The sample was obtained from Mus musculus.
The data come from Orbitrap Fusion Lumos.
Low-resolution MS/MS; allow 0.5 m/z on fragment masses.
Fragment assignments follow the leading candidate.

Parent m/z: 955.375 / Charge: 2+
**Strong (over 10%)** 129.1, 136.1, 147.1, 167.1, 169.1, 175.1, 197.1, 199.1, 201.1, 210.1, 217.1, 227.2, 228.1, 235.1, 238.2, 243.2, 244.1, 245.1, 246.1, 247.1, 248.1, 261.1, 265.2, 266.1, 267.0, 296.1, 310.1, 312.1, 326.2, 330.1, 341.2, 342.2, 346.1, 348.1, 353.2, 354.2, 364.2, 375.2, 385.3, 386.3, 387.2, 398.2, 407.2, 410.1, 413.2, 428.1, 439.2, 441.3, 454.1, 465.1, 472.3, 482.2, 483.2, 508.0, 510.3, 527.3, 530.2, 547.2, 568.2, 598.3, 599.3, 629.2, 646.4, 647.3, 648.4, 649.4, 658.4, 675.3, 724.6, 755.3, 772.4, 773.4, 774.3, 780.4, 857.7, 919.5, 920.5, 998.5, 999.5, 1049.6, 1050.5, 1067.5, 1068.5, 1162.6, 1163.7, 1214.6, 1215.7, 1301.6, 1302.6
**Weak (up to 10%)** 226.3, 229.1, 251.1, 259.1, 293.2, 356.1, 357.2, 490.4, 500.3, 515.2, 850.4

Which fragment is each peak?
[(175.1, "y1"), (246.1, "y2"), (375.2, "y3"), (547.2, "y5"), (675.3, "y7"), (772.4, "y8"), (998.5, "y10"), (364.2, "b3"), (598.3, "b5"), (357.2, "y3-18"), (530.2, "y5-17"), (755.3, "y8-17"), (1067.5, "y11-98"), (1214.6, "y12-98"), (1301.6, "y13-98"), (167.1, "b2-98"), (266.1, "b3-98"), (346.1, "b3-18"), (413.2, "b4-98"), (500.3, "b5-98"), (773.4, "y8 iso1"), (999.5, "y10 iso1"), (1068.5, "y11-98 iso1"), (1215.7, "y12-98 iso1"), (1302.6, "y13-98 iso1")]

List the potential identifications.
S(ph)PVFSFS(ph)PEPGAGDEAR
How sure: 0.99

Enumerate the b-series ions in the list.
b3 and b5.

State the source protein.
Serine/threonine-protein kinase BRSK1 (Brsk1, Q5RJI5), residues 450 to 466.